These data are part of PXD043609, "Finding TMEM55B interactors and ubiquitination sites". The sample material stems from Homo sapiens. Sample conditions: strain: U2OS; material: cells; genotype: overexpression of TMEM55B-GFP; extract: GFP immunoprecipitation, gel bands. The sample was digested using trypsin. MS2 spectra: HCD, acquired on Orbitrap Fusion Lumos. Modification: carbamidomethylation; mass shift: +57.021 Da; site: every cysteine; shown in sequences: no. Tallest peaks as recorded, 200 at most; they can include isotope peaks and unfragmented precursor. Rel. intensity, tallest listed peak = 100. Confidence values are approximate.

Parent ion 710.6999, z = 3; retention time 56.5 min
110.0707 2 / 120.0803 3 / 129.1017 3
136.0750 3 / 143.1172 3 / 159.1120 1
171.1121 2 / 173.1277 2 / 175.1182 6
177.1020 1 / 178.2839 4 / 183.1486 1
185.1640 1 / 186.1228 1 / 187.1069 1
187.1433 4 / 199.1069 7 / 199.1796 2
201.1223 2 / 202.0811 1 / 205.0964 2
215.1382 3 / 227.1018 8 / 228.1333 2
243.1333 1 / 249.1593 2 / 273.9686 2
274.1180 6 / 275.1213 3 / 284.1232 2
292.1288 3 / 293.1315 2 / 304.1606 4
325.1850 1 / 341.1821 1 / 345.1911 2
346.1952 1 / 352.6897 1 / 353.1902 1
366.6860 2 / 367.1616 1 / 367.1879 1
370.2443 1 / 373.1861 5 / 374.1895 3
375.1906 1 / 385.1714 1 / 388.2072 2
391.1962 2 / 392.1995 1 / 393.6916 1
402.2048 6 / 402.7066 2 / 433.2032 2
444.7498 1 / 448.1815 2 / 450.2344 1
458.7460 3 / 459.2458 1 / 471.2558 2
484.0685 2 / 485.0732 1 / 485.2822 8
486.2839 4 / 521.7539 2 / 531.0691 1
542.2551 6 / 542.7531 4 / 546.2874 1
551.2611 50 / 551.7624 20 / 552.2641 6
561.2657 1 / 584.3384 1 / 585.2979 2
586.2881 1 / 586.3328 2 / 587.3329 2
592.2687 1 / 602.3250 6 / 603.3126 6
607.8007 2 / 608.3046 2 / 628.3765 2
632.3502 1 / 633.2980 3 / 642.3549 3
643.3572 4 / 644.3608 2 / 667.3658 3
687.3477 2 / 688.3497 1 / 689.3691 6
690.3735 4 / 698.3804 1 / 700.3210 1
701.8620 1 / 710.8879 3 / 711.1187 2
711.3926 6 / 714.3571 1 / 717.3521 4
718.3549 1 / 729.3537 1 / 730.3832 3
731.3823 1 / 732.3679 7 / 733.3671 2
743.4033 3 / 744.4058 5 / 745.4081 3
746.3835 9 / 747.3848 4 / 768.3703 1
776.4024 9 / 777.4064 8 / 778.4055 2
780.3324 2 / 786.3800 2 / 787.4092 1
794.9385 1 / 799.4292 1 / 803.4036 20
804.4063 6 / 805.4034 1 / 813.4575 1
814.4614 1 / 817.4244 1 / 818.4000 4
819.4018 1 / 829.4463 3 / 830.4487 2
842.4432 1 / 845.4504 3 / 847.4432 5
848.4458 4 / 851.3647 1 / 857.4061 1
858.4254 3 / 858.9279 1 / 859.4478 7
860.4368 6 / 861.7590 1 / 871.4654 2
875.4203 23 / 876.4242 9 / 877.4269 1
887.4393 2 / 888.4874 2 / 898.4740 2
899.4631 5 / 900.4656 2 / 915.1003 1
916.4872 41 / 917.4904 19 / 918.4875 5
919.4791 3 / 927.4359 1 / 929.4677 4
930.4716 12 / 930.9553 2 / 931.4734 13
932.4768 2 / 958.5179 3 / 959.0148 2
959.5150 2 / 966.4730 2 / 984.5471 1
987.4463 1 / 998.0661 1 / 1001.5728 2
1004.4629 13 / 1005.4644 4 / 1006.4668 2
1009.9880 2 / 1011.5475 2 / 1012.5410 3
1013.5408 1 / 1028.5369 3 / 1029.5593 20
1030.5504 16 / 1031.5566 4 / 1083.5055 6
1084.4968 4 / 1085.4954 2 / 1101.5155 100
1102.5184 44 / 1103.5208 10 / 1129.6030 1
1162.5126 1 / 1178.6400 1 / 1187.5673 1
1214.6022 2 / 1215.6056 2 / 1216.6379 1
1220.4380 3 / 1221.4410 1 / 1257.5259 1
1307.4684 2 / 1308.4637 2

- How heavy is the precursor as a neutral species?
  It comes to 2129.078 Da, via (m/z − 1.00728) × 3.

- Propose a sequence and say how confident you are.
  AVGKDNFALIPEGTNGIEER
Reliability: 99%

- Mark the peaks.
  120.0803 = immonium F | 143.1172 = a2 | 171.1121 = b2 | 175.1182 = y1 | 186.1228 = int(GK) | 199.1069 = int(PE-CO) | 215.1382 = int(IE-CO) | 227.1018 = int(PE) | 228.1333 = b3 | 243.1333 = int(IE) | 284.1232 = int(PEG) | 304.1606 = y2 | 366.6860 = b7++ | 367.1879 = b7++ isotope | 385.1714 = int(PEGT) | 393.6916 = b8-NH3++ | 402.2048 = b8++ | 402.7066 = b8++ isotope | 433.2032 = y3 | 448.1815 = int(DNFA) | 450.2344 = b9-NH3++ | 458.7460 = b9++ | 459.2458 = b9++ isotope | 471.2558 = b5 | 542.2551 = y10-H2O++ | 542.7531 = y10-H2O++ isotope | 546.2874 = y4 | 551.2611 = y10++ | 551.7624 = y10++ isotope | 552.2641 = y10++ 2nd isotope | 585.2979 = b6 | 586.2881 = y5-NH3 | 603.3126 = y5 | 607.8007 = y11++ | 608.3046 = y11++ isotope | 700.3210 = y6-NH3 | 714.3571 = b7-H2O | 717.3521 = y6 | 718.3549 = y6 isotope | 732.3679 = b7 | 733.3671 = b7 isotope | 786.3800 = b8-NH3 | 803.4036 = b8 | 804.4063 = b8 isotope | 805.4034 = b8 2nd isotope | 818.4000 = y7 | 819.4018 = y7 isotope | 857.4061 = y8-H2O | 875.4203 = y8 | 876.4242 = y8 isotope | 877.4269 = y8 2nd isotope | 888.4874 = a9 | 898.4740 = b9-H2O | 899.4631 = b9-NH3 | 900.4656 = b9-NH3 isotope | 916.4872 = b9 | 917.4904 = b9 isotope | 918.4875 = b9 2nd isotope | 1004.4629 = y9 | 1005.4644 = y9 isotope | 1006.4668 = y9 2nd isotope | 1012.5410 = b10-NH3 | 1013.5408 = b10-NH3 isotope | 1083.5055 = y10-H2O | 1101.5155 = y10 | 1102.5184 = y10 isotope | 1103.5208 = y10 2nd isotope | 1214.6022 = y11 | 1215.6056 = y11 isotope

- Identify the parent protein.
  Dihydropyrimidinase-related protein 4 (DPYSL4, O14531), residues 342 to 361.

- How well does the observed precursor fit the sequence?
  We calculate m/z 710.6990, so the error is +1.2 ppm.

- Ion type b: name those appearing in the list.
  b2, b3, b5, b6, b7, b8 and b9.